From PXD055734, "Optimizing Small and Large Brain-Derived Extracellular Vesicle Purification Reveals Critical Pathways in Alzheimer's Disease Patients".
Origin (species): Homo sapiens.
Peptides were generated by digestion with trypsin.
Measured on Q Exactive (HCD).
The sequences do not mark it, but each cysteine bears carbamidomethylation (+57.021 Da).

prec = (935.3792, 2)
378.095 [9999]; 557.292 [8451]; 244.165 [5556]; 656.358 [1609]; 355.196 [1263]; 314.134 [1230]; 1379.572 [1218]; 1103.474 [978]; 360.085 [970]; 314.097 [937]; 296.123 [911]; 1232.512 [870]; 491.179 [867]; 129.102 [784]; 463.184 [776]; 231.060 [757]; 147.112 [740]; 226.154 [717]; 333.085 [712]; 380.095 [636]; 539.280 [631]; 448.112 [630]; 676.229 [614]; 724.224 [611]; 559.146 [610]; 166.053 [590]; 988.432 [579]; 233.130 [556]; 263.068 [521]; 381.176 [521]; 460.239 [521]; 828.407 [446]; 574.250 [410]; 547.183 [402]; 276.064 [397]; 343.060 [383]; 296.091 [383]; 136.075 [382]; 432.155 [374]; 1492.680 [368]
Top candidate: DDM(ox)IFEDCGDVPSEPK
Conf.: very high
Modifications: oxidation on M3
Bond coverage: 11 of 15
Source protein: Sodium/potassium-transporting ATPase subunit beta-1 (ATP1B1, P05026)
Location: 119-134
Measured neutral mass: 1868.744 Da
Annotation:
| m/z | ion |
|---|---|
| 129.102 | y1-H2O |
| 147.112 | y1 |
| 226.154 | y2-H2O |
| 231.060 | b2 |
| 244.165 | y2 |
| 263.068 | internal DM(ox) |
| 276.064 | internal DC |
| 296.123 | internal PSE-H2O |
| 314.097 | b3-CH4SO |
| 314.134 | internal PSE |
| 333.085 | internal DCG |
| 355.196 | y3-H2O |
| 360.085 | b3-H2O |
| 378.095 | b3 |
| 432.155 | internal CGDV |
| 448.112 | internal DCGD |
| 460.239 | y4 |
| 463.184 | a4 |
| 491.179 | b4 |
| 539.280 | y5-H2O |
| 557.292 | y5 |
| 574.250 | b5-CH4SO |
| 656.358 | y6 |
| 828.407 | y8 |
| 988.432 | y9 |
| 1232.512 | y11 |
| 1379.572 | y12 |